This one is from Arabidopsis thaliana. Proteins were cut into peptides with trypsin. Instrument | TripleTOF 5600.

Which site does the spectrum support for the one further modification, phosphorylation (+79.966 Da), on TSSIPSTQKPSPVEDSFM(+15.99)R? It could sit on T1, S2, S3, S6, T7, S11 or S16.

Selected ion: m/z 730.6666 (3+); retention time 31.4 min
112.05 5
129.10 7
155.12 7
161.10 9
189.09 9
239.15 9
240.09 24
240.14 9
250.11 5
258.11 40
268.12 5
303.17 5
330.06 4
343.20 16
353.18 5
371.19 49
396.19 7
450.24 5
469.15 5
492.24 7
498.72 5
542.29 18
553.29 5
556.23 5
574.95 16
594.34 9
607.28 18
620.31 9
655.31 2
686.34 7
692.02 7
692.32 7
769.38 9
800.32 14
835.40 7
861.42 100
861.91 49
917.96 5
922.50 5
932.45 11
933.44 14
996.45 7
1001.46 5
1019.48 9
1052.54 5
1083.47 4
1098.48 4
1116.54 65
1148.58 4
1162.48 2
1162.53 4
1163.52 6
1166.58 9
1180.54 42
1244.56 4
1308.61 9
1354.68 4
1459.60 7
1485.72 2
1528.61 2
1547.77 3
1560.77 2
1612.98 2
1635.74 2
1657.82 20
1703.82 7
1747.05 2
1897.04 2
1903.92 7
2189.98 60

The modification is located at S3, i.e. TSS(+79.97)IPSTQKPSPVEDSFM(+15.99)R. It is S3, and not S2, that fits b2 at 189.09 and y17++ at 1001.46. The fragment evidence, b2 at 189.09 and y17++ at 1001.46, agrees with S3 but not with T1. y15++ at 861.42 and y16++ at 917.96 can be matched with the modification on S3, but not with it on S6.

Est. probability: 98%
Peaks accounted for:
161.10 → a2
189.09 → b2
258.11 → b3-H3PO4
371.19 → b4-H3PO4
498.72 → y8++
542.29 → internal PSTQK
769.38 → y13++
800.32 → y6
835.40 → y7-CH4SO
861.42 → y15++
917.96 → y16++
932.45 → y8-CH4SO
996.45 → y8
1001.46 → y17++
1019.48 → y9-CH4SO
1083.47 → y9
1116.54 → y10-CH4SO
1162.53 → y10-H2O
1163.52 → y10-NH3
1180.54 → y10
1308.61 → y11
1560.77 → y14-CH4SO
1657.82 → y15-CH4SO
1703.82 → y15-H2O
1903.92 → y17-H3PO4
2189.98 → precursor